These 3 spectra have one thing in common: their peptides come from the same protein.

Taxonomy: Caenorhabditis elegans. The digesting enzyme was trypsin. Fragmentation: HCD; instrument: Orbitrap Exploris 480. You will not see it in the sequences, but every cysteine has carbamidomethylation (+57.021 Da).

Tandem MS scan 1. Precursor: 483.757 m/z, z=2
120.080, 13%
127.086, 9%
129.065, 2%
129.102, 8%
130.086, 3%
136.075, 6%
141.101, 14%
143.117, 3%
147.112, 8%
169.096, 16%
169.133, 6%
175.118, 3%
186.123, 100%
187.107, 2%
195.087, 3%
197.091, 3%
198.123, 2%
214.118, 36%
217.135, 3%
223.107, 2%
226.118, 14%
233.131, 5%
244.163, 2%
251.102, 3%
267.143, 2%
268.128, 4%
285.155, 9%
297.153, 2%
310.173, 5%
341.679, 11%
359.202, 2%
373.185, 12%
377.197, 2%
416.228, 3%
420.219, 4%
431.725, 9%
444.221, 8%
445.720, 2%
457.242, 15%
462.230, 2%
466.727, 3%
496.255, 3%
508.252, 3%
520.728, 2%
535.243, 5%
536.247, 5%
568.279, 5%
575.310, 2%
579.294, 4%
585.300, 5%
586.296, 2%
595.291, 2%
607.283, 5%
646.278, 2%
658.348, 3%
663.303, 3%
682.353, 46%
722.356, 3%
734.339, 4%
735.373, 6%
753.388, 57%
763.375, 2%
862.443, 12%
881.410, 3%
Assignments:
imm F 120.080
y1-18 129.102
y1-17 130.086
imm Y 136.075
int AP-28 141.101
y1 147.112
int AP 169.096
a2 186.123
b2-17 197.091
int PQ-28 198.123
b2 214.118
int PQ 226.118
b3-18 267.143
b3-17 268.128
b3 285.155
int APQ 297.153
y2 310.173
y5(2+) 341.679
int PQF 373.185
y6(2+) 377.197
int APQF 444.221
y3 457.242
int PQFY 536.247
y4-17 568.279
y4 585.300
y5 682.353
y6 753.388
Peptide: NVAPQFYK [0.99]

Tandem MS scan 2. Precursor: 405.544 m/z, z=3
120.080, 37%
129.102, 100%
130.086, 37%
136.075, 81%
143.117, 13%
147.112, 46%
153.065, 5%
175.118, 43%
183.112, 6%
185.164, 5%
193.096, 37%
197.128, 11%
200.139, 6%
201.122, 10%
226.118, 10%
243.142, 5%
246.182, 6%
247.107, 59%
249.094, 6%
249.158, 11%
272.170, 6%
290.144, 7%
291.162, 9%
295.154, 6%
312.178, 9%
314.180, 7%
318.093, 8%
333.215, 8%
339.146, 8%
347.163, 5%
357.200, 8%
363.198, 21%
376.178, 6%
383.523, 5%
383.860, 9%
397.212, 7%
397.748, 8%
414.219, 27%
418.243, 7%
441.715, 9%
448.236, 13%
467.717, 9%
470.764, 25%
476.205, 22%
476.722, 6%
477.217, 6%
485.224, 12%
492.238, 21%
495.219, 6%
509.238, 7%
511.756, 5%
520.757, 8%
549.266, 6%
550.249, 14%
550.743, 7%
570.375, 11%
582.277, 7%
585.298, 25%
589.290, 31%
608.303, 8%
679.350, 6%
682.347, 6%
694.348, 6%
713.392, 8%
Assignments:
y1-18 129.102
y1-17 130.086
imm Y 136.075
y1 147.112
y2 246.182
a2 247.107
y8(3+) 314.180
y3 333.215
y6(2+) 357.200
y7(2+) 414.219
b7(2+) 441.715
y4 448.236
y8(2+) 470.764
b8(2+) 485.224
y5 585.298
y6 713.392
Peptide: [Gln->pyro-Glu]-QYLNKHDSVK [0.99]

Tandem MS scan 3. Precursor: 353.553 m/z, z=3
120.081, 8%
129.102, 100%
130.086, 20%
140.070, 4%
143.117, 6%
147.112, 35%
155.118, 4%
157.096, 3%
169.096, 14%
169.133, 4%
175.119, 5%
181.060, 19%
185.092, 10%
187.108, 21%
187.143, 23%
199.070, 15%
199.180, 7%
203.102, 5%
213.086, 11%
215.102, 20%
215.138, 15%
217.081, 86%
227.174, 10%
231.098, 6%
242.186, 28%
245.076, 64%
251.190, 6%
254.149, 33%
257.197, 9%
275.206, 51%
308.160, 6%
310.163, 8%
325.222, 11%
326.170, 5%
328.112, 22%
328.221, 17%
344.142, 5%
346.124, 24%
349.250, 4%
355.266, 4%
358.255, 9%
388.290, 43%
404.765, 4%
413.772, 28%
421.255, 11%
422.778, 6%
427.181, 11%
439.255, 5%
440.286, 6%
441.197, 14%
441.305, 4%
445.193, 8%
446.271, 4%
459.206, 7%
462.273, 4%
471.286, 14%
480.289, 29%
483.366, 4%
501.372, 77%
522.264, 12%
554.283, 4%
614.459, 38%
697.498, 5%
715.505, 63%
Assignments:
y1-18 129.102
y1-17 130.086
y1 147.112
a2 187.108
int TI-28 187.143
int IL-28 199.180
int ET-28 203.102
int ET-18 213.086
b2 215.102
int TI 215.138
int DE-28 217.081
int IL 227.174
int ET 231.098
int LK 242.186
int DE 245.076
y4(2+) 251.190
y2-18 257.197
y2 275.206
int DET-18 328.112
int TIL 328.221
b3 344.142
int DET 346.124
y6-18(2+) 349.250
int LLK 355.266
y6(2+) 358.255
y3 388.290
y7-18(2+) 413.772
y7(2+) 422.778
b4-18 427.181
int TILL 441.305
b4 445.193
int DETI 459.206
y8-18(2+) 471.286
y8(2+) 480.289
y4-18 483.366
y4 501.372
y5 614.459
y6-18 697.498
y6 715.505
Peptide: VDETILLKK [0.99]

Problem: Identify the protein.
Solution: COP9/Signalosome and eIF3 complex-shared subunit 1 (cif-1, Q94261).

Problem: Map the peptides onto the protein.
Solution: QYLNKHDSVK (24-33), NVAPQFYK (92-99), VDETILLKK (279-287).

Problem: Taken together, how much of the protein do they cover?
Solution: Sequence coverage is 7% (27 of 390 residues).